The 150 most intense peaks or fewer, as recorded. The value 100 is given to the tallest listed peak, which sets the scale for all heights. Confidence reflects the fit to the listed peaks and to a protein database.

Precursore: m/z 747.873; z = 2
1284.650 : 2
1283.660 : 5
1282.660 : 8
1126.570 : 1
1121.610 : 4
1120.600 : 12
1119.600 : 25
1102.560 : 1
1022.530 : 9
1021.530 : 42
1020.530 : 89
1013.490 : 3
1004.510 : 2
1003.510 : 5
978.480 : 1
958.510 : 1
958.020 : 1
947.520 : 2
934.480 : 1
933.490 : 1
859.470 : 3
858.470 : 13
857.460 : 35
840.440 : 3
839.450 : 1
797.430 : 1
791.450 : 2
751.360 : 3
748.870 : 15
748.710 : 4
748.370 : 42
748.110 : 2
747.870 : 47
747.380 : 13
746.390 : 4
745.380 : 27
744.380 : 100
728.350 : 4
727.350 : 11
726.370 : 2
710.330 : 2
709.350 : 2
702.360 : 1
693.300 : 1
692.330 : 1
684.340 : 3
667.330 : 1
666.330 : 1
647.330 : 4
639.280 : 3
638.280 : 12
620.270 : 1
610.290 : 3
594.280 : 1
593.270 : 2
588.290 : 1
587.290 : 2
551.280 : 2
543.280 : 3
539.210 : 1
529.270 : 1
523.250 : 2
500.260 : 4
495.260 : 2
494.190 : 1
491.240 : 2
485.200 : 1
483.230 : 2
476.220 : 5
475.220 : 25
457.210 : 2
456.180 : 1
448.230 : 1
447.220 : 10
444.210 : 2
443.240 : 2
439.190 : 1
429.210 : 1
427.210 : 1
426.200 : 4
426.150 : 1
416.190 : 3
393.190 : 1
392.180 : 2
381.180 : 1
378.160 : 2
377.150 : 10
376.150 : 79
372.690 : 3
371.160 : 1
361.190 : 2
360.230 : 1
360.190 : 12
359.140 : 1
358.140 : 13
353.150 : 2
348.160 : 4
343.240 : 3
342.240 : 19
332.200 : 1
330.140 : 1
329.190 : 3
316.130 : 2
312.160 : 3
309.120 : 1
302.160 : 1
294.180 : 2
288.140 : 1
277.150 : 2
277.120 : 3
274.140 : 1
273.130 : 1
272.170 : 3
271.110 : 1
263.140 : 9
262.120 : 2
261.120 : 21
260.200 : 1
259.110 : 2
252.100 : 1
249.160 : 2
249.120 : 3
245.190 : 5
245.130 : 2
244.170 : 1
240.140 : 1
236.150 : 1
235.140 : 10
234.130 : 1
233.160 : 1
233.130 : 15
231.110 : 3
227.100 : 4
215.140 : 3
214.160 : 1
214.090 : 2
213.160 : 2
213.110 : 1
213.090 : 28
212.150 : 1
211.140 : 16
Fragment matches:
- 272.170: y2 +PR
- 329.190: y3 +G
- 443.240: y4 +N
- 500.260: y5 +G
- 647.330: y6 +F
- 744.380: y7 +P
- 372.690: y7++
- 857.460: y8 +L
- 1020.530: y9 +Y
- 1119.600: y10 +V
- 1282.660: y11 +Y
- 213.090: b2 +DP
- 376.150: b3 +Y
- 475.220: b4 +V
- 638.280: b5 +Y
- 751.360: b6 +L
- 483.230: y5-NH3
- 727.350: y7-NH3
- 840.440: y8-NH3
- 1003.510: y9-NH3
- 1102.560: y10-NH3
- 358.140: b3-H2O
- 457.210: b4-H2O
- 620.270: b5-H2O
- 348.160: a3
- 610.290: a5
- 747.870: precursor++
- 245.130: int. PF
- 263.140: int. YV
- 360.190: int. PYV
- 426.200: int. YVY
- 359.140: b3-H2O isotope
- 361.190: int. PYV isotope
- 377.150: b3 isotope
- 476.220: b4 isotope
- 639.280: b5 isotope
- 728.350: y7-NH3 isotope
- 745.380: y7 isotope
- 746.390: y7 2nd isotope
- 748.370: precursor++ isotope
- 748.870: precursor++ 2nd isotope
- 858.470: y8 isotope
- 859.470: y8 2nd isotope
- 1004.510: y9-NH3 isotope
- 1021.530: y9 isotope
- 1022.530: y9 2nd isotope
- 1120.600: y10 isotope
- 1121.610: y10 2nd isotope
- 1283.660: y11 isotope
Interpretation: DPYVYLPFGNGPR 0.99
Theoretical neutral mass: 1493.7303 Da | Explained intensity: 75% | Measured neutral mass: 1493.731 Da | Peptide ends: one end was not made by the enzyme

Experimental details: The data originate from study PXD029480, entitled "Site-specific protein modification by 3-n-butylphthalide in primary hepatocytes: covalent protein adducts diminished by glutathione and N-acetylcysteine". Sample organism: Rattus norvegicus. The proteins had been digested by trypsin. Instrument of acquisition: Q Exactive HF-X.